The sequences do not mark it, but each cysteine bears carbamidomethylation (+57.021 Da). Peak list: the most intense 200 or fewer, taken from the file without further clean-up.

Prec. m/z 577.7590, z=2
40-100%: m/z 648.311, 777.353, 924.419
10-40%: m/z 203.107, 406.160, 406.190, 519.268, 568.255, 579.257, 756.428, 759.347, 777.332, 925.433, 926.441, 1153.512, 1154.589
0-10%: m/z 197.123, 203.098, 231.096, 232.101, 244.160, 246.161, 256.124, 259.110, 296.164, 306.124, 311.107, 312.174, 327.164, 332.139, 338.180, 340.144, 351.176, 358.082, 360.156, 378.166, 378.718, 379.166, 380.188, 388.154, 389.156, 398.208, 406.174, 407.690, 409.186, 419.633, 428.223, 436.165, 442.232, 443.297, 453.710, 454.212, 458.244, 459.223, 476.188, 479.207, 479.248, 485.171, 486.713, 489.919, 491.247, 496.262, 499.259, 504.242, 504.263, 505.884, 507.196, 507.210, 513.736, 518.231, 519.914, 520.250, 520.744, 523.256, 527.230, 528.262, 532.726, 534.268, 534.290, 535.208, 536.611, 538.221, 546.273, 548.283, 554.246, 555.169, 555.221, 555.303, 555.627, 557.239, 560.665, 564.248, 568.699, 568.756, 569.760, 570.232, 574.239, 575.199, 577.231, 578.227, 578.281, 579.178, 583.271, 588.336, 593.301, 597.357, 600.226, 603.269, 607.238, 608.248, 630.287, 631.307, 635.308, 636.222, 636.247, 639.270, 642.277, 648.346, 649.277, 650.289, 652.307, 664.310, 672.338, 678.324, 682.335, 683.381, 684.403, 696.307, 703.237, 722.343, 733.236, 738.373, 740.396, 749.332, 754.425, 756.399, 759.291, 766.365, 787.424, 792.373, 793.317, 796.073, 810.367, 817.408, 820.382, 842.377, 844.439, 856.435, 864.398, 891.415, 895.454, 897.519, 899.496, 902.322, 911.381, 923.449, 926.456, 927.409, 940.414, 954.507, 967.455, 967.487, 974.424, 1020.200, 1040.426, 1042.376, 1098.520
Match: TEFEEICAR
How sure: near certain
Modified residues: only the fixed ones
Elemental formula: C48H75N13O18S
Theoretical neutral mass: 1153.5074 Da
Intensity explained: 39%
Protein match: Carbamoyl phosphate synthase large chain (carB, B2URJ1)
Position in protein: 187-195
Taxon: Akkermansia muciniphila
Observed mass: 1153.503 Da
Marked peaks:
406.19 → y3
519.27 → y4
648.31 → y5
777.35 → y6
924.42 → y7
527.23 → y8(2+)
231.10 → b2
378.17 → b3
507.21 → b4
636.25 → b5
749.33 → b6
389.16 → y3-NH3
759.35 → y6-H2O
453.71 → y7-H2O(2+)
518.23 → y8-H2O(2+)
360.16 → b3-H2O
203.10 → a2
406.16 → int(EFE)
454.21 → y7-H2O(2+) iso1

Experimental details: The sample was sourced from Akkermansia muciniphila ATCC BAA-835. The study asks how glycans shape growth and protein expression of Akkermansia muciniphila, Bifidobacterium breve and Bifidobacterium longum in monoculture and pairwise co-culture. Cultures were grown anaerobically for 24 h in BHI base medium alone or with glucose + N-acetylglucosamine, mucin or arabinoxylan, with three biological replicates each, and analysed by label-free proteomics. Protein cleavage by trypsin. Recorded on timsTOF Pro.